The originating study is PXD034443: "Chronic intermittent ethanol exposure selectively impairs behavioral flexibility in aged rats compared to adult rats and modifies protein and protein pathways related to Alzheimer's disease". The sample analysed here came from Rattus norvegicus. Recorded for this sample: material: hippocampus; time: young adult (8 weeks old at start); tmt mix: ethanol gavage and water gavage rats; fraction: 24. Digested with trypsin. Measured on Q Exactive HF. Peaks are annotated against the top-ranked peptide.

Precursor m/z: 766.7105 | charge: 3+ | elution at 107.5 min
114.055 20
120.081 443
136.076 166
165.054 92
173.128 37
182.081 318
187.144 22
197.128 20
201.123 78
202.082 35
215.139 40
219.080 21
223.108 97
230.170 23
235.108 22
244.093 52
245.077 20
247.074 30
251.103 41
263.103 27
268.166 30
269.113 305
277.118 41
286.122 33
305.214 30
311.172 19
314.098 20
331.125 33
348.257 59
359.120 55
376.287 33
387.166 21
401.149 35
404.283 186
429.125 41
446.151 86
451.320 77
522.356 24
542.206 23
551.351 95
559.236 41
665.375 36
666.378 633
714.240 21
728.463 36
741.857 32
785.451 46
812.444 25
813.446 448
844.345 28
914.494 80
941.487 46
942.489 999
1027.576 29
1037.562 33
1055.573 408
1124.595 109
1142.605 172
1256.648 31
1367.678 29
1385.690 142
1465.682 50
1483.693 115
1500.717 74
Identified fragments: 182.081 is y_1 +Y | 269.113 is y_2 +S | 404.283 is b_1 +(tmtpro)-V | 551.351 is b_2 +F | 666.378 is b_3 +D | 813.446 is b_4 +F | 942.489 is b_5 +E | 1055.573 is b_6 +L | 1142.605 is b_7 +S | 1256.648 is b_8 +N | 1385.690 is b_9 +E | 1500.717 is b_10 +D | 251.103 is y_2-H2O | 1037.562 is b_6-H2O | 1124.595 is b_7-H2O | 1367.678 is b_9-H2O | 1483.693 is b_10-NH3 | 376.287 is a_1 | 785.451 is a_4 | 914.494 is a_5 | 1027.576 is a_6 | 173.128 is int LS-CO | 187.144 is int TL-CO | 197.128 is int TL-H2O | 201.123 is int LS | 202.082 is int SN | 215.139 is int TL | 219.080 is int DM-CO | 235.108 is int FD-CO | 244.093 is int NE | 245.077 is int ED | 247.074 is int DM | 263.103 is int FD | 277.118 is int FE | 331.125 is int SNE | 359.120 is int NED | 446.151 is int SNED | 120.081 is immonium F | 136.076 is immonium Y | 305.214 is tag ion
Proposed peptides: {"(tmtpro)-VFDFELSNEDMATLLSY": "99%"}
Precursor error: -0.1 ppm | Intensity explained: 86% | Backbone bonds with an ion: 12 of 16 | Observed mass: 2297.110 Da | Peptide ends: one end was not made by the enzyme | Residues whose order the peaks leave open: M11-L15